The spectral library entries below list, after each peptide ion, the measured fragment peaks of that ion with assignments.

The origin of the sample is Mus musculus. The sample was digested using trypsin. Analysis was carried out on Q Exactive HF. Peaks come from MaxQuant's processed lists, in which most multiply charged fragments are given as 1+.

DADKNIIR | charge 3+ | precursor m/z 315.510
141.066,9.5; 147.113,6.7; 156.113,4.8; 157.108,1.7 (y1-H2O); 158.092,15.4 (y1-NH3); 159.077,43.6 (a2); 175.119,88.7 (y1); 185.165,3.7; 187.071,11.3 (b2); 197.165,10.3
199.181,2.7; 200.140,2.1 (int(NI-CO)); 208.108,5.2; 209.092,9.7; 223.064,1.8; 225.099,3.2; 225.160,4.9; 226.119,19.6; 227.103,2.2; 228.135,3.1 (int(NI))
229.130,2.0; 242.186,2.7; 244.129,9.4 (int(DK)); 246.156,10.5; 250.635,5.1; 262.140,6.6; 271.176,14.9 (y2-NH3); 282.120,5.3; 286.151,6.0; 288.203,100.0 (y2)
304.162,21.5; 313.703,4.4 (y5-NH3++); 317.193,20.3; 327.208,4.2; 341.146,5.4; 355.271,5.1; 379.730,16.8 (y6++); 387.271,44.0; 401.287,44.2 (y3); 411.272,6.6
412.184,2.8 (b4-H2O); 415.195,13.7; 415.247,3.3 (y7++); 418.241,7.0; 424.292,9.2; 429.210,4.9 (int(ADKN)); 433.204,21.7; 442.302,8.1; 474.293,4.1; 498.304,9.8 (y4-NH3)
500.356,63.5; 504.241,6.0; 509.200,2.1; 510.341,3.0; 513.340,4.5; 515.331,62.5 (y4); 526.225,3.8 (b5-H2O); 528.254,1.7; 544.236,12.1 (b5); 611.424,23.7
643.425,23.8 (y5); 741.425,27.3 (y6-NH3); 812.462,5.5 (y7-NH3); 830.455,18.5
Estimated confidence: confident, 99%

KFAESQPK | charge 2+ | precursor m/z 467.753
147.113,12.7 (y1); 191.117,1.7; 201.088,1.2; 212.139,1.8; 216.098,2.3; 219.113,2.1; 226.155,3.5 (y2-H2O); 230.150,1.4; 231.150,3.1; 237.123,1.1
244.165,36.9 (y2); 248.160,10.0; 254.150,33.3; 258.159,1.8 (b2-H2O); 271.176,2.7; 276.170,1.6 (b2); 348.156,5.9 (int(FAE)); 393.716,1.0; 394.718,1.1; 399.840,1.2
411.224,1.9; 415.744,1.5; 417.175,1.8; 450.755,1.2; 458.766,3.7; 459.262,16.6 (y4); 459.742,7.7; 493.197,2.0; 496.325,8.4; 524.319,34.4
586.275,3.1; 588.299,2.4 (y5); 612.212,1.2; 659.336,55.1 (y6); 659.388,4.9; 664.367,11.3; 666.325,1.4; 672.704,1.4; 687.382,23.4; 691.344,1.4 (b6)
770.419,4.6; 788.429,8.5; 804.347,2.8; 806.402,55.3 (y7); 934.540,100.0; 949.346,2.4
Estimated confidence: confident, 99%